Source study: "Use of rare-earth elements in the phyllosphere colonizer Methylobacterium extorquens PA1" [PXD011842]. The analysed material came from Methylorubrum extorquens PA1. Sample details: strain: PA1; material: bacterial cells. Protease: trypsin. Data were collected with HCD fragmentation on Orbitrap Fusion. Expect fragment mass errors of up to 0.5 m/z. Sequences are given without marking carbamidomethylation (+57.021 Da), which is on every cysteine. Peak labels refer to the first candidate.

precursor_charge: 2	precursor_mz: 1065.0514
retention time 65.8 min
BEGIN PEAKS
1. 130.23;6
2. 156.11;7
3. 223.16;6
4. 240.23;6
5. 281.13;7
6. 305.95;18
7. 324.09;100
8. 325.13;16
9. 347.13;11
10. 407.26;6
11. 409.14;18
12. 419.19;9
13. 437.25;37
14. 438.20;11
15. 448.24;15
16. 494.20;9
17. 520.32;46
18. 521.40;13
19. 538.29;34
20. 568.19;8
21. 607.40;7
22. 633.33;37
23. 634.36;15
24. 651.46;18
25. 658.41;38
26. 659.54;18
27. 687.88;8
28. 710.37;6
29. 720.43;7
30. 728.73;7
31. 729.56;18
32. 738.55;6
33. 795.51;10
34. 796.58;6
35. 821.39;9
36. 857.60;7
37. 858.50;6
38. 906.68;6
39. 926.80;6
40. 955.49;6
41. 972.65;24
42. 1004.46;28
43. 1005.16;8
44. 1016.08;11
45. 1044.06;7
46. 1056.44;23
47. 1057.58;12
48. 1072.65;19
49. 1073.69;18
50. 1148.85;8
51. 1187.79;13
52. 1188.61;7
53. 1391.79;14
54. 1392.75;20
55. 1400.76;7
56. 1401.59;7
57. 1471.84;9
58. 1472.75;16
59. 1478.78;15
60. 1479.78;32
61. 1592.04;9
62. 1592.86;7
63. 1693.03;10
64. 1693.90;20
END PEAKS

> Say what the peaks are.
347.13 y3, 448.24 y4, 658.41 y6, 729.56 y7, 857.60 y9, 1072.65 y12, 1187.79 y13, 1391.79 y15, 1478.78 y16, 1592.04 y17, 1693.03 y18, 324.09 b3, 437.25 b4, 538.29 b5, 651.46 b6, 738.55 b7, 795.51 b8, 1400.76 b15, 1471.84 b16, 130.23 y1-NH3, 419.19 b4-H2O, 520.32 b5-H2O, 633.33 b6-H2O, 720.43 b7-H2O, 710.37 a7, 438.20 b4 isotope, 521.40 b5-H2O isotope, 634.36 b6-H2O isotope, 659.54 y6 isotope, 1188.61 y13 isotope, 1401.59 b15 isotope, 1592.86 y17 isotope

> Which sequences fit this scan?
ADHITISGFDGGTGAAPLTSIK 0.99

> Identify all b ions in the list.
b3, b4, b5, b6, b7, b8, b15 and b16.

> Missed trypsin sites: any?
Count: 0.

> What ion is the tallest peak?
You are looking at b3 at m/z 324.09, which corresponds to the first 3 residues (ADH), charge 1+.

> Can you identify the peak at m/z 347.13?
Ion: y3. m/z: 347.13. Corresponds to the last 3 residues (SIK), charge 1+.